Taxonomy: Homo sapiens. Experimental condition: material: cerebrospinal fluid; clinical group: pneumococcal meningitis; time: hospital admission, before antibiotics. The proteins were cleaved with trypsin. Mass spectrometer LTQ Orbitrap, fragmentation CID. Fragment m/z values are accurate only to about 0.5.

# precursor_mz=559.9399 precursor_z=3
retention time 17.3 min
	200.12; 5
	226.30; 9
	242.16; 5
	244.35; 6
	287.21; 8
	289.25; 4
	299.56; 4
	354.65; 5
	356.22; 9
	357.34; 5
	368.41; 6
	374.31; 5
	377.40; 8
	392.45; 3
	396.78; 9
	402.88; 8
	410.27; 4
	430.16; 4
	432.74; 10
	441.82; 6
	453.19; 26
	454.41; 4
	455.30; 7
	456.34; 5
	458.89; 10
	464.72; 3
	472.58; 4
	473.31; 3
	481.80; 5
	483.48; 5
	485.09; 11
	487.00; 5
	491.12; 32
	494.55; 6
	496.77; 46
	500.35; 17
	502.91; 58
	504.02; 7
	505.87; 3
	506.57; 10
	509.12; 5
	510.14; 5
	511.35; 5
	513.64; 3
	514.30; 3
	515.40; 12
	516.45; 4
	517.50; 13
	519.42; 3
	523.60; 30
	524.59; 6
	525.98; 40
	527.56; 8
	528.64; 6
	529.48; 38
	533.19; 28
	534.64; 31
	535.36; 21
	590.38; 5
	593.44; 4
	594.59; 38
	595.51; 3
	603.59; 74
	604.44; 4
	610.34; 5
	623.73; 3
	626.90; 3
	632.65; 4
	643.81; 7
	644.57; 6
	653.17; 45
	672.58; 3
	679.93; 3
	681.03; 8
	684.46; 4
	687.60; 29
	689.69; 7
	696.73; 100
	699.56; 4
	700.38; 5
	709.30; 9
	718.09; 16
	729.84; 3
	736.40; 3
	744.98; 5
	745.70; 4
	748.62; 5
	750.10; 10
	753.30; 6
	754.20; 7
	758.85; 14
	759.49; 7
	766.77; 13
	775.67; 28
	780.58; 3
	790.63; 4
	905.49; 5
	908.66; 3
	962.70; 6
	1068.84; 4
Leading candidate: (+57.02)-DNSVHWERPQKPK
Confidence: tentative
Competing matches: D(+57.02)NSVHWERPQKPK, doubtful
The site of the modification is ambiguous.
Assigned peaks under the best match: 696.73 -> y11++, 603.59 -> y9++, 502.91 -> y12+++, 653.17 -> y10++, 525.98 -> y8-H2O++, 534.64 -> y8++, 687.60 -> y11-H2O++, 500.35 -> y4, 718.09 -> b11++, 766.77 -> b12++, 432.74 -> y7-H2O++, 709.30 -> b11-NH3++ or b11-H2O++, 356.22 -> b3-H2O, 226.30 -> y2-H2O, 402.88 -> y9+++, 377.40 -> y6++, 287.21 -> b2, 610.34 -> b5, 473.31 -> b4